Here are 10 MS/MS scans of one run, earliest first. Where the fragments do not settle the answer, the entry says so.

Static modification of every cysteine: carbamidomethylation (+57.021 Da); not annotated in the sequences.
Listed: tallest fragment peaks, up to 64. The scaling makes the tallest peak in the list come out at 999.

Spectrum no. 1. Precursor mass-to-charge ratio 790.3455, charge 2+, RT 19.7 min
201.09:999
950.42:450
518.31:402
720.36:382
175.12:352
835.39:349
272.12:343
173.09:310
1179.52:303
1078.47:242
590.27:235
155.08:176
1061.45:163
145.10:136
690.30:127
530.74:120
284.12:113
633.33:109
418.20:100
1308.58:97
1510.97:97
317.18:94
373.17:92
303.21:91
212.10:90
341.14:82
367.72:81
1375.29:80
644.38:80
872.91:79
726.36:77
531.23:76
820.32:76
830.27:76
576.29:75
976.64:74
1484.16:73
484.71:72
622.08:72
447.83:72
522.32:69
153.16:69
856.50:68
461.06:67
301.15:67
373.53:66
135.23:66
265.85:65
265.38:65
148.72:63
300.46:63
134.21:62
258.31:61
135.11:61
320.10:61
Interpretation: AEAETQDDSDSQKR
Conf.: confident, 99%
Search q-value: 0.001; Observed mass: 1578.676 Da
Peak assignments: y1 175.12; y2 303.21; y4 518.31; y5 633.33; y6 720.36; y7 835.39; y7++ 418.20; y8 950.42; y9 1078.47; y10 1179.52; y10++ 590.27; y11 1308.58; y12++ 690.30; b2 201.09; b3 272.12; y9-NH3 1061.45; y9-H2O++ 530.74; y9-NH3++ 531.23; a2 173.09

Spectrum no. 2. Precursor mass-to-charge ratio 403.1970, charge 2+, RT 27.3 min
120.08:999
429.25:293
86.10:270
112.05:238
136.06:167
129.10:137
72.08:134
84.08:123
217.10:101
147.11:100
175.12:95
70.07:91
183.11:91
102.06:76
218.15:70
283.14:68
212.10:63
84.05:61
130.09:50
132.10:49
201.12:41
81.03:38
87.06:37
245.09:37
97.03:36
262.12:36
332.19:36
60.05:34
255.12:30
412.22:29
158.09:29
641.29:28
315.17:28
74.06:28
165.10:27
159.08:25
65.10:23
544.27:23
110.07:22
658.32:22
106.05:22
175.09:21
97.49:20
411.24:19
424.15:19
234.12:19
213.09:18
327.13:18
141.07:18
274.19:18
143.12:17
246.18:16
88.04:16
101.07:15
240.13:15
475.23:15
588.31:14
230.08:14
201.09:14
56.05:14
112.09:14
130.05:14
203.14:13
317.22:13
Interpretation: FNDPNAK
Conf.: confident, 99%
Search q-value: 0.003; Observed mass: 804.379 Da
Peak assignments: y1 147.11; y2 218.15; y3 332.19; y4 429.25; y5 544.27; y6 658.32; b2 262.12; y1-H2O 129.10; y1-NH3 130.09; y2-NH3 201.12; y3-NH3 315.17; y4-H2O 411.24; y4-NH3 412.22; y6-NH3 641.29; b2-NH3 245.09; a2 234.12; internal PN 212.10; internal DP 213.09; internal ND 230.08; internal PNA 283.14; internal NDP 327.13; imm. P 70.07; imm. K-NH3 84.08; imm. N 87.06; imm. D 88.04; imm. F 120.08

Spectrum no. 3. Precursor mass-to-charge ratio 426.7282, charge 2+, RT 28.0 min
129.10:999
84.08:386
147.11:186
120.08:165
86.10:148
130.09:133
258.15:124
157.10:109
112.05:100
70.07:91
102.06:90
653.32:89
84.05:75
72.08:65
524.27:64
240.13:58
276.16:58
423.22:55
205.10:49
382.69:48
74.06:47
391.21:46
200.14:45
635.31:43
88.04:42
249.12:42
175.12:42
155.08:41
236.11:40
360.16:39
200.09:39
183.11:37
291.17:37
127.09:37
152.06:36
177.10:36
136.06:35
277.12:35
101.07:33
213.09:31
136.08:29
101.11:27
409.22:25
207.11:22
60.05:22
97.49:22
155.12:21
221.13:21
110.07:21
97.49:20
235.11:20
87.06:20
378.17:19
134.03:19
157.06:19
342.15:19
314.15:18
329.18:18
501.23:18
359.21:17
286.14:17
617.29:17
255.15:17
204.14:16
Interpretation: AKEFTEK
Conf.: tentative, 60%
Runners-up: KAETFEK, doubtful, 15%; other, doubtful, 25%
More than one peptide fits the precursor and some of the fragments.
Observed mass: 851.442 Da
Peak assignments (top candidate): y1 147.11; y2 276.16; y4 524.27; y5 653.32; y6++ 391.21; b2 200.14; b3 329.18; y1-H2O 129.10; y1-NH3 130.09; y2-H2O 258.15; y5-H2O 635.31; y6-NH3++ 382.69; b2-NH3 183.11; internal EFT-H2O 360.16; internal EFT 378.17; imm. T 74.06; imm. E-H2O 84.05; imm. K-NH3 84.08; imm. K 101.11; imm. E 102.06; imm. F 120.08

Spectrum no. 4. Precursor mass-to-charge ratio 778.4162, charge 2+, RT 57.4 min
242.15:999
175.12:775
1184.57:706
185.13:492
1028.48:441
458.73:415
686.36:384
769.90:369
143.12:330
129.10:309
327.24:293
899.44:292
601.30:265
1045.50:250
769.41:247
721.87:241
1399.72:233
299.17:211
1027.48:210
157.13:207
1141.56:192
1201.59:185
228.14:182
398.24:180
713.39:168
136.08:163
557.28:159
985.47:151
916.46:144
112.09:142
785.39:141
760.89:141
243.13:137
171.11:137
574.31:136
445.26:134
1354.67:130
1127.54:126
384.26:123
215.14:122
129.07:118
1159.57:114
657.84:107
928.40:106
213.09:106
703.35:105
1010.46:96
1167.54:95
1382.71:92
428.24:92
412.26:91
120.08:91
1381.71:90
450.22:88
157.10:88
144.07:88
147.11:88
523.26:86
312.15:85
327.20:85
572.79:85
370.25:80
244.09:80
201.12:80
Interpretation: LAGIGVENVEENRR
Conf.: confident, 99%
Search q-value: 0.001; Observed mass: 1554.818 Da
Peak assignments: y1 175.12; y3 445.26; y4 574.31; y5 703.35; y7 916.46; y7++ 458.73; y8 1045.50; y8++ 523.26; y9++ 572.79; y10 1201.59; y10++ 601.30; y11++ 657.84; y13++ 721.87; b2 185.13; b3 242.15; b5 412.26; b13 1381.71; y3-NH3 428.24; y4-NH3 557.28; y6-NH3 785.39; y7-NH3 899.44; y7-NH3++ 450.22; y8-H2O 1027.48; y8-NH3 1028.48; y9-NH3 1127.54; y10-NH3 1184.57; y12-NH3 1354.67; a2 157.13; a5 384.26; precursor-H2O++ 769.41; precursor-NH3++ 769.90; internal AG 129.07; internal GV-CO 129.10; internal GI-CO 143.12; internal GV 157.10; internal GI 171.11; internal GIG 228.14; internal EN 244.09; internal AGIG 299.17; internal GIGV 327.20; imm. R-NH3 112.09; b13 isotope 1382.71

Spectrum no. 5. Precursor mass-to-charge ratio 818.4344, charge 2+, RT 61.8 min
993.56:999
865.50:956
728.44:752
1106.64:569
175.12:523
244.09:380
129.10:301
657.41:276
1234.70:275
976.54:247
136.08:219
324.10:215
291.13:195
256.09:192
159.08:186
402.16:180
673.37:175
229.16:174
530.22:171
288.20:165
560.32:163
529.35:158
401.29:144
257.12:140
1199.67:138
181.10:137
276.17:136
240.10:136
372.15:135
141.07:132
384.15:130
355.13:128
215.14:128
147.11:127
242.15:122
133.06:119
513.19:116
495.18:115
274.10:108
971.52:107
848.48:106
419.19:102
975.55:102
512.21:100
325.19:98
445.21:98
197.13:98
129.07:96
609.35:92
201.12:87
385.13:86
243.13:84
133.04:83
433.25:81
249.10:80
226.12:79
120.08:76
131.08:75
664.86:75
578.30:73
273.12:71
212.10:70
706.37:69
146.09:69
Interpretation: GTDQQIQHAQQLIR
Conf.: confident, 99%
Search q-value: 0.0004; Observed mass: 1634.854 Da
Peak assignments: y1 175.12; y2 288.20; y3 401.29; y4 529.35; y5 657.41; y6 728.44; y7 865.50; y7++ 433.25; y8 993.56; y9 1106.64; y10 1234.70; b2 159.08; b3 274.10; b4 402.16; b5 530.22; y7-NH3 848.48; y8-NH3 976.54; y10-NH3++ 609.35; y11-NH3++ 673.37; b2-H2O 141.07; b3-H2O 256.09; b4-H2O 384.15; b4-NH3 385.13; b5-H2O 512.21; b5-NH3 513.19; a2 131.08; internal QI 242.15; internal DQ 244.09; internal QQ 257.12; internal DQQ 372.15

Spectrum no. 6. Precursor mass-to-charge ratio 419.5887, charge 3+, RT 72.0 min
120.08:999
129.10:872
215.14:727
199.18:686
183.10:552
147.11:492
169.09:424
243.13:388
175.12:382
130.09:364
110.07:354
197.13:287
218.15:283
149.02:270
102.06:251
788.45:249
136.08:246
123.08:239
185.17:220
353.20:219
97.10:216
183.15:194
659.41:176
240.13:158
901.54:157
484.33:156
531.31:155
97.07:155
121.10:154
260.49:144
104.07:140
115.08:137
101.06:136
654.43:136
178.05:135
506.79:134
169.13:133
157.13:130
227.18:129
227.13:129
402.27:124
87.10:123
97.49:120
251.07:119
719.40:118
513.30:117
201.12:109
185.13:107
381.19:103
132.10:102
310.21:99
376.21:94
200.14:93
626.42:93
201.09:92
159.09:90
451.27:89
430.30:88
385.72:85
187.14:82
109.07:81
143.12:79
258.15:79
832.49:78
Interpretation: LLEIEKEALAK
Conf.: confident, 99%
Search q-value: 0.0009; Observed mass: 1255.744 Da
Peak assignments: y1 147.11; y2 218.15; y4 402.27; y5 531.31; y6 659.41; y7 788.45; y8 901.54; y8++ 451.27; b2 227.18; y1-H2O 129.10; y1-NH3 130.09; y2-H2O 200.14; y2-NH3 201.12; y5-H2O 513.30; y7-H2O++ 385.72; y9-H2O++ 506.79; a2 199.18; imm. E 102.06

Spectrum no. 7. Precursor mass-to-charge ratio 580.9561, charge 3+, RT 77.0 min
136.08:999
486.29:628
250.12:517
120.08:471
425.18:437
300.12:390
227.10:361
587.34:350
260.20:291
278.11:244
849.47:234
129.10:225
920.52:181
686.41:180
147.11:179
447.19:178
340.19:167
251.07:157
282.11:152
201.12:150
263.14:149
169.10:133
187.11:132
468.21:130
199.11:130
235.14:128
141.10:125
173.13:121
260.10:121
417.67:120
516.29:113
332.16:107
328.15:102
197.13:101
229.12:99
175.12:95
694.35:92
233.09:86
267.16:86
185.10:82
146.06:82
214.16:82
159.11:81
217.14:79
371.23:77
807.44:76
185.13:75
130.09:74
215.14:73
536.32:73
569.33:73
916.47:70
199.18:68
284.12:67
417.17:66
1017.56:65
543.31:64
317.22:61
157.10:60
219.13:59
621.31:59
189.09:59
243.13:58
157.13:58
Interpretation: NYFPSDPAYVTPEIK
Conf.: confident, 99%
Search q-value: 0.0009; Observed mass: 1739.846 Da
Peak assignments: y1 147.11; y2 260.20; y4 486.29; y5 587.34; y6 686.41; y7 849.47; y8 920.52; y9 1017.56; b2 278.11; b3 425.18; y1-H2O 129.10; y1-NH3 130.09; y3-H2O 371.23; y5-H2O 569.33; b2-H2O 260.10; a2 250.12; internal PA-CO 141.10; internal PA 169.10; internal VT-CO 173.13; internal TP 199.11; internal VT 201.12; internal EI-CO 215.14; internal PE 227.10; internal YV-CO 235.14; internal EI 243.13; internal YV 263.14; internal PSD-H2O 282.11; internal DPA 284.12; internal PSD 300.12; internal TPE 328.15; internal FPS 332.16; internal PEI 340.19; internal FPSD 447.19; internal PSDPA 468.21; imm. F 120.08; imm. Y 136.08

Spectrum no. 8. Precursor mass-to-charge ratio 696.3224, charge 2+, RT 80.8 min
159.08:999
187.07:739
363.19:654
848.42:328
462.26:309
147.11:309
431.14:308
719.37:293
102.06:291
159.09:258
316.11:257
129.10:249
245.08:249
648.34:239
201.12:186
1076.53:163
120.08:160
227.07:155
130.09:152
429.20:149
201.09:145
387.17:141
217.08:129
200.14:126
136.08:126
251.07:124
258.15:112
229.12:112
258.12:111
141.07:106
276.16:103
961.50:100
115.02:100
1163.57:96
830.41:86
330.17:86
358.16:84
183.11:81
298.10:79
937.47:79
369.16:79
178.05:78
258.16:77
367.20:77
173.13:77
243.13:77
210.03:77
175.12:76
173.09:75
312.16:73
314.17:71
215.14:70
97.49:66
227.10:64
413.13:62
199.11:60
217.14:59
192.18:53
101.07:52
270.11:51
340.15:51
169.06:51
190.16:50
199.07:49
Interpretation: DAEDIEAWVSEK
Conf.: confident, 99%
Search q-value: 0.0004; Observed mass: 1390.630 Da
Peak assignments: y1 147.11; y2 276.16; y3 363.19; y4 462.26; y5 648.34; y6 719.37; y7 848.42; y8 961.50; y9 1076.53; b2 187.07; b3 316.11; b4 431.14; y1-H2O 129.10; y1-NH3 130.09; y2-H2O 258.15; y7-H2O 830.41; b2-H2O 169.06; b3-H2O 298.10; b4-H2O 413.13; a2 159.08; internal AE-CO 173.09; internal SE-H2O 199.07; internal AE 201.09; internal DI-CO 201.12; internal IE-CO 215.14; internal SE 217.08; internal ED-H2O 227.07; internal DI 229.12; internal IE 243.13; internal ED 245.08; internal AW 258.12; internal IEA 314.17; internal EDI-H2O 340.15; internal EDI 358.16; internal EAW-H2O 369.16; internal EAW 387.17; internal AEDI 429.20; imm. E 102.06; imm. W 159.09

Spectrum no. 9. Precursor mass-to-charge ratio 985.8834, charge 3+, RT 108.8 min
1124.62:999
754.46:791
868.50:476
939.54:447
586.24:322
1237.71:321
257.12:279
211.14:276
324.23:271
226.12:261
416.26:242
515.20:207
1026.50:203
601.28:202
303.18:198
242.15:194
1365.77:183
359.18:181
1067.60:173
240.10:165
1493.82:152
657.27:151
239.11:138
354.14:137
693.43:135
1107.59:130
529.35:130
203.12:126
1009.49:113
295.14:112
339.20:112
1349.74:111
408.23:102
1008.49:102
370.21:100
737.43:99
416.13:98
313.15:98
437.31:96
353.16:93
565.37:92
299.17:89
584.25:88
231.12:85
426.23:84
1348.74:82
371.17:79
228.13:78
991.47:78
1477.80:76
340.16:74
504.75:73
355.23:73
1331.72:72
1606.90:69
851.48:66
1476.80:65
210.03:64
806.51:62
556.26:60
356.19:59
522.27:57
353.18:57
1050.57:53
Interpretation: MVQQNPQSLPLLLQQLGQANPQLLQR
Conf.: confident, 99%
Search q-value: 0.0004; Observed mass: 2954.628 Da
Peak assignments: y2 303.18; y3 416.26; y4 529.35; y6 754.46; y7 868.50; y8 939.54; y9 1067.60; y10 1124.62; y11 1237.71; y12 1365.77; y13 1493.82; y14 1606.90; b2 231.12; b3 359.18; b5 601.28; b9 1026.50; y6-NH3 737.43; y7-NH3 851.48; y9-NH3 1050.57; y10-NH3 1107.59; y12-NH3 1348.74; y13-NH3 1476.80; b5-NH3 584.25; b9-H2O 1008.49; b9-NH3 1009.49; b12-H2O 1331.72; a2 203.12; internal LP 211.14; internal PQ 226.12; internal VQ 228.13; internal LQ 242.15; internal QQ 257.12; internal PQS-H2O 295.14; internal QLG 299.17; internal PQS 313.15; internal LPL 324.23; internal PQL 339.20; internal QNP 340.16; internal LLQ 355.23; internal VQQ 356.19; internal LQQ 370.21; internal QQN 371.17; internal PQSL 426.23; internal LPLL 437.31; internal PLLLQ 565.37; internal PLLLQQ 693.43; y12-NH3 isotope 1349.74; y13-NH3 isotope 1477.80

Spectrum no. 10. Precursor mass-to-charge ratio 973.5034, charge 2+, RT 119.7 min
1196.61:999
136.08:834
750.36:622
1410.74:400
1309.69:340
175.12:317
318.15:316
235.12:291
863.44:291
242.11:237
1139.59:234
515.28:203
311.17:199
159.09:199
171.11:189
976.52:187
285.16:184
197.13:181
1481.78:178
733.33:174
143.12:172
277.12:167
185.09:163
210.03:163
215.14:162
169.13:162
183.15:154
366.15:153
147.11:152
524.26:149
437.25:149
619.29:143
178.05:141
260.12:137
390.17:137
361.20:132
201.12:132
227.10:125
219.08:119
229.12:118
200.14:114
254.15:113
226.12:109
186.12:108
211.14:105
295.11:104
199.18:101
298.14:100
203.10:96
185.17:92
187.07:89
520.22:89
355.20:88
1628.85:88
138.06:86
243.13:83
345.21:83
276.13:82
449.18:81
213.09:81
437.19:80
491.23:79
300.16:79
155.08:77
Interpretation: VAM(+15.99)FATIGYILPEYWR
Conf.: confident, 99%
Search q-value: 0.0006; Observed mass: 1944.992 Da
Peak assignments: y1 175.12; y2 361.20; y3 524.26; y5 750.36; y6 863.44; y7 976.52; y8 1139.59; y9 1196.61; y10 1309.69; y11 1410.74; y12 1481.78; y13 1628.85; b2 171.11; b3 318.15; y5-NH3 733.33; b3-CH4SO 254.15; b6-H2O 619.29; a2 143.12; internal LP-CO 183.15; internal TI-H2O 197.13; internal LP 211.14; internal TI 215.14; internal AM(+15.99) 219.08; internal PE 227.10; internal M(+15.99)F 295.11; internal AM(+15.99)F 366.15; internal PEY 390.17; internal AM(+15.99)FA 437.19; imm. Y 136.08; imm. W 159.09

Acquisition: The study asks how coral proteomes relate to susceptibility to thermal bleaching. Colonies of Montipora capitata were split in half; one half was heated to 30°C to induce bleaching while the other stayed at ambient 25°C, and samples were taken before bleaching and at time points through recovery. For digestion, trypsin was used. Fragmentation by HCD; spectra measured on Q Exactive.